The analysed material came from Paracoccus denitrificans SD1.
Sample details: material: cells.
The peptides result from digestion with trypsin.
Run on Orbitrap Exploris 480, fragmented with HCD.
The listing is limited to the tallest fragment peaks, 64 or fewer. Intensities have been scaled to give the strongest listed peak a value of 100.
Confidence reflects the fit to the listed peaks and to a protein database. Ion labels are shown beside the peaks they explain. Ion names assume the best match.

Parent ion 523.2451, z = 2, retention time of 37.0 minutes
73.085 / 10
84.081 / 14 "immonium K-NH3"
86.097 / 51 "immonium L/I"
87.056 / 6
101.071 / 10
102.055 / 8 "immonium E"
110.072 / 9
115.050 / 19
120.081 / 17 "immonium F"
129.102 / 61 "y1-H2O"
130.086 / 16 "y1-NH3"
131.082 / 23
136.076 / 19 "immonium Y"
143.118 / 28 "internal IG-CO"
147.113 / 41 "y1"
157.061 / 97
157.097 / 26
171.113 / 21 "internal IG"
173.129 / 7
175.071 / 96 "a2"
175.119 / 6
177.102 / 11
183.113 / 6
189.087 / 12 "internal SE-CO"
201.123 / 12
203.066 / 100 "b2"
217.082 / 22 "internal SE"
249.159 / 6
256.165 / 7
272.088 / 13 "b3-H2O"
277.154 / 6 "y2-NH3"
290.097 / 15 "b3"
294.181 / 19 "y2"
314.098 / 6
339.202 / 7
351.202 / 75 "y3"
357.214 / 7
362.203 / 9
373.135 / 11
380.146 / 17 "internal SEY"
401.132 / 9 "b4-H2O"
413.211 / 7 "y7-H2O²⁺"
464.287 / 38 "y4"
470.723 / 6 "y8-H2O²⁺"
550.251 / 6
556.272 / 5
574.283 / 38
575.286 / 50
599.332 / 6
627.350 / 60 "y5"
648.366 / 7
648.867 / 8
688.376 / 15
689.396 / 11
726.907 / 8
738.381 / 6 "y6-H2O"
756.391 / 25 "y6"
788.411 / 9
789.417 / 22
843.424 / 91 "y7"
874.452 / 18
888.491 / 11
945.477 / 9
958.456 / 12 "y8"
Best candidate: SDSEYIGFK
Probability correct: 99%
Elemental formula: C47H68N10O17 | Precursor error: -0.7 ppm | Explained intensity: 64% | Bond coverage: 8 of 8 | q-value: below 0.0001 | Source protein: Transcriptional regulator, MerR family (Pden_2866, A1B606) | Residues: 2-10 | Precursor neutral mass: 1044.476 Da | Order not fixed by the main ion series: none